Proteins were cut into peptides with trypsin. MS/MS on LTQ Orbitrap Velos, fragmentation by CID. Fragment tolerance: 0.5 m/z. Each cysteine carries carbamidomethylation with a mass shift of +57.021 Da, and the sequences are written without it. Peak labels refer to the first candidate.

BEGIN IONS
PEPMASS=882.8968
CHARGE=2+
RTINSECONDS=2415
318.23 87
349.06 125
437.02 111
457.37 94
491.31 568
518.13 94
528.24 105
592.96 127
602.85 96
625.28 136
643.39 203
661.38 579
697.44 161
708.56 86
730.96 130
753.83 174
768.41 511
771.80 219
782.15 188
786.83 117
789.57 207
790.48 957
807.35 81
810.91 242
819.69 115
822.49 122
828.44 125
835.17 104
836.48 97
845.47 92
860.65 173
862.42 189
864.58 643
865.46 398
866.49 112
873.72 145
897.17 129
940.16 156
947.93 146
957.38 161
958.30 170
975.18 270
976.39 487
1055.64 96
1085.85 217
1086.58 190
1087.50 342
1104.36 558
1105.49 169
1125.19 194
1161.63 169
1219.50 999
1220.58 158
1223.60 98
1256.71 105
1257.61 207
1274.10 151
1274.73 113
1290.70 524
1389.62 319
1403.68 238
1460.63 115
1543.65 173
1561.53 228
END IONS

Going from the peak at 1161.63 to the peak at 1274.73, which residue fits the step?
The spacing of 113.10 matches leucine or isoleucine (L/I), whose residue mass is 113.08.

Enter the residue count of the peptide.
It has 17 residues.

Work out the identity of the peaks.
457.37 b5-18, 491.31 y5, 518.13 a6, 528.24 b6-18, 643.39 b7-18 or y7-18, 661.38 y7, 790.48 y8, 810.91 y15(2+), 873.72 p-18(2+), 957.38 b9-18, 958.30 b9-17, 976.39 y9, 1086.58 y10-18 or b10-18, 1087.50 b10-17 or y10-17, 1104.36 y10 or b10, 1161.63 b11, 1219.50 y11, 1220.58 y11 M+1, 1257.61 b12-17, 1274.73 b12, 1290.70 y12, 1389.62 b13, 1403.68 y13, 1460.63 b14, 1543.65 b15-18, 1561.53 b15

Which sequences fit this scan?
1) GSGCLADQWEGIDATGK - 99%

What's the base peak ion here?
m/z 1219.50 is labelled y11, which refers to the last 11 residues (DQWEGIDATGK), charge 1+.

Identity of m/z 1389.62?
mz=1389.62; ion=b13; description=the first 13 residues (GSGCLADQWEGID), charge 1+